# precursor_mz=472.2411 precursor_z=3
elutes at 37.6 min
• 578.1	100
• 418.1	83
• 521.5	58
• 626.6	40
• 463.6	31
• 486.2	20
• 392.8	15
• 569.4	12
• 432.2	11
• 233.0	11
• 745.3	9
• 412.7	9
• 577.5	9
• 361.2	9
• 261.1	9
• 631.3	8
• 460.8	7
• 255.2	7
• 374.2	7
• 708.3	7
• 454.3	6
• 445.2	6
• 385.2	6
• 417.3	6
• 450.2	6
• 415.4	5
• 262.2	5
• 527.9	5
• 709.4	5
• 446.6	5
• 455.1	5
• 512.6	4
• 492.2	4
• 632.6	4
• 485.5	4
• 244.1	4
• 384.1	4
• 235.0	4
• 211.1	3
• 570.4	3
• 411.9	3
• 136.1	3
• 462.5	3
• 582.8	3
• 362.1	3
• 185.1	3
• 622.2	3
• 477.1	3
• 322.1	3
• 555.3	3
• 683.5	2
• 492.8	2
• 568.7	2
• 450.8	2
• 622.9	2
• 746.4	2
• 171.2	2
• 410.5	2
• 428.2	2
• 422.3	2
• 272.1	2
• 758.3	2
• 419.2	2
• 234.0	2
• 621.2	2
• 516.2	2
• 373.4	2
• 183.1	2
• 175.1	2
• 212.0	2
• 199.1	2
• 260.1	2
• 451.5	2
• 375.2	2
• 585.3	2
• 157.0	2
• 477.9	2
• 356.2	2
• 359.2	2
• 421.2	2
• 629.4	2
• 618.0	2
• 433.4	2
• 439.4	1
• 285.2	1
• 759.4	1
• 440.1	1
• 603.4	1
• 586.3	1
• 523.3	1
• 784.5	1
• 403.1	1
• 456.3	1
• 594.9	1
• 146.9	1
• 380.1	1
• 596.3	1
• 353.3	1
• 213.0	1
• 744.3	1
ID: YPLAADTNHAVSR
Match confidence: 0.99
Modified residues: none
Elemental formula: C61H95N19O20
Mass error: +1.0 ppm
Intensity explained: 60%
Backbone bonds with an ion: 9 of 12
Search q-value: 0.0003
Neutral mass: 1413.701 Da
Order not fixed by the main ion series: T7-H9, S12-R13
Fragment ions: 578.1 y11^2 | 418.1 y12^3 | 521.5 y10^2 | 626.6 y12^2 | 486.2 y9^2 | 392.8 y7^2 | 432.2 y4 | 233.0 a2 | 577.5 b11^2 | 361.2 y3 | 261.1 b2 | 631.3 b6 | 374.2 b3 | 445.2 b4 | 450.2 y8^2 | 492.2 b9^2 | 362.1 y3 iso1 | 375.2 b3 iso1 | 433.4 y4 iso1

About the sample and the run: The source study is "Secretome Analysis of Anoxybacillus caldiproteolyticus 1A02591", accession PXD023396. This sample is of Thermaerobacillus caldiproteolyticus origin. Experimental condition: strain: 1A02591; material: culture supernatant (secretome); medium: casein medium (0.3% casein, 0.2% yeast extract, artificial seawater, pH 7.5); time: 12 h growth at 55°C; extract: TCA/acetone precipitated proteins, trypsin digest; genome: JAEILW000000000. The proteins were cleaved with trypsin. Peptides were fragmented with CID and the spectra were recorded on LTQ Orbitrap Elite. The fragment scans are low resolution (about ±0.5 m/z).